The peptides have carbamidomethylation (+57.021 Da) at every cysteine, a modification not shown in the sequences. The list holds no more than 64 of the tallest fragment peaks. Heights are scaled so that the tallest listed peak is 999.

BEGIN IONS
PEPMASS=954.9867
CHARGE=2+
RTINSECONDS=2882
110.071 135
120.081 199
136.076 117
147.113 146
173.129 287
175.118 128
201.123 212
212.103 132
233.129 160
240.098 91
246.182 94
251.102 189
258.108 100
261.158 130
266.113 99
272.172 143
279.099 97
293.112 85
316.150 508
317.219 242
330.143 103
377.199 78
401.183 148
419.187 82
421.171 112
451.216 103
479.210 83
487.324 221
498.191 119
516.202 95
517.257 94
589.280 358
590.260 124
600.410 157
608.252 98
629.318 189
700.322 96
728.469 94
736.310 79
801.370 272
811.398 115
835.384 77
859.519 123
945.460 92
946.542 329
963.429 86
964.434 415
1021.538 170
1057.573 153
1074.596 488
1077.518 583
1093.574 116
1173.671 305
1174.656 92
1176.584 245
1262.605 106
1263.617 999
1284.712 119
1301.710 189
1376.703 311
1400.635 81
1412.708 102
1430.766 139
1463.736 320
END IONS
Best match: SLDYEQVQSMQLGIAVK (very strong, 99%)
Mods: none; Chemical formula: C83H137N21O28S; Calculated mass: 1907.9663 Da; Error: -3.9 ppm; Cleavages seen: 14 of 16; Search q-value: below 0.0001; Species: Bos taurus; Observed mass: 1907.959 Da; Stretches of unproven order: S1-L2, G13-I14
Fragment assignments:
316.150	b3
1074.596	y10
946.542	y9
1173.671	y11
173.129	a2
317.219	y3
487.324	y5
201.123	b2
1301.710	y12
600.410	y6
1057.573	y10-NH3
147.113	y1
1430.766	y13
859.519	y8
1284.712	y12-NH3
136.076	Imm-Y
421.171	internal YEQ
451.216	a4
608.252	b5
728.469	y7
246.182	y2
963.429	b8
479.210	b4
736.310	b6
835.384	b7
Likely interfering peptide: EGPYSISVLYGDEEVPR/2 at m/z 955.46, with y1 175.118, y2 272.172, y7 801.370, y8 964.434, y9 1077.518, y10 1176.584, y11 1263.617, y12 1376.703, y13 1463.736

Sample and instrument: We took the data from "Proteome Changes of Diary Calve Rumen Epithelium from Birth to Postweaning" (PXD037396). Sample from Bos taurus. Sample conditions: strain: Holstein; material: rumen epithelium. The proteins were cleaved with trypsin. Instrument: Q Exactive HF, HCD.